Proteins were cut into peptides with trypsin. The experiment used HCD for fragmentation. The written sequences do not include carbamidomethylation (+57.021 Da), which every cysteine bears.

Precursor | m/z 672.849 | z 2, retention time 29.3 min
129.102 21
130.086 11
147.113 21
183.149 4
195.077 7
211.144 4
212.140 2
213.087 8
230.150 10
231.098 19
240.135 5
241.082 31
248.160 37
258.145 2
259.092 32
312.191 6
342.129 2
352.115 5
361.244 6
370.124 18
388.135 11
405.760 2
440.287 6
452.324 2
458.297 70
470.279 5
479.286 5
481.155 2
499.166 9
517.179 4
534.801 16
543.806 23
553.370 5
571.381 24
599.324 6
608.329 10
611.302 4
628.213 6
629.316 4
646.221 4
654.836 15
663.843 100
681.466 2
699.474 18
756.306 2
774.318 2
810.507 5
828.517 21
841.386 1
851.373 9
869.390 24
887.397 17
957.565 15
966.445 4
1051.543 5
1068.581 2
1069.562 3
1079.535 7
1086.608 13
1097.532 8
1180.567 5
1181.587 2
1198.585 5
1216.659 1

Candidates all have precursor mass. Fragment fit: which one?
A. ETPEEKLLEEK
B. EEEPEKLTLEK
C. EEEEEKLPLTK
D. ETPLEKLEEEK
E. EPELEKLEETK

C, sequence EEEEEKLPLTK. A count of matched b and y ions gives 5 for A, 10 for B, 20 for C, 5 for D and 5 for E.

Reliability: very strong, 99%
Peak assignments: y1+ = 147.113, y2+ = 248.160, y3+ = 361.244, y4+ = 458.297, y5+ = 571.381, y6+ = 699.474, y7+ = 828.517, y8+ = 957.565, y8++ = 479.286, y9+ = 1086.608, y9++ = 543.806, y10++ = 608.329, b2+ = 259.092, b3+ = 388.135, b4+ = 517.179, b5+ = 646.221, b6+ = 774.318, b7+ = 887.397, b9+ = 1097.532, b10+ = 1198.585, y1-H2O+ = 129.102, y1-NH3+ = 130.086, y2-H2O+ = 230.150, y4-H2O+ = 440.287, y5-H2O+ = 553.370, y6-H2O+ = 681.466, y7-H2O+ = 810.507, y7-H2O++ = 405.760, y8-H2O++ = 470.279, y9-H2O+ = 1068.581, y9-H2O++ = 534.801, y10-H2O++ = 599.324, b2-H2O+ = 241.082, b3-H2O+ = 370.124, b4-H2O+ = 499.166, b5-H2O+ = 628.213, b6-H2O+ = 756.306, b7-H2O+ = 869.390, b8-H2O+ = 966.445, b9-H2O+ = 1079.535, b10-H2O+ = 1180.567, a2+ = 231.098, p-H2O++ = 663.843, internal-LP-CO = 183.149, internal-LP = 211.144, internal-EK-H2O = 240.135, internal-EK = 258.145, internal-PLT = 312.191, internal-KLPL = 452.324